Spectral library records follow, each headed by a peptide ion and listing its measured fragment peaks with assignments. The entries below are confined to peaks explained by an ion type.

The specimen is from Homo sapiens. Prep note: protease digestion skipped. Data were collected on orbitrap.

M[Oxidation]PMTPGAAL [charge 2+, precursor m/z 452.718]
70.07 8 imm(P)
74.06 5 imm(T)
86.10 97 imm(L/I)
104.05 4 imm(M)
132.10 100 y1
203.14 32 y2
226.12 6 PGA internal
245.10 9 b2
297.16 6 PGAA internal
376.14 4 b3
449.19 4 a4
459.18 5 b4-18
477.18 15 b4
631.26 20 b6
638.30 5 b7-64
674.30 6 a7
684.29 16 b7-18
702.30 25 b7
709.34 4 b8-64
755.32 6 b8-18
773.33 6 b8
Estimated confidence: 0.95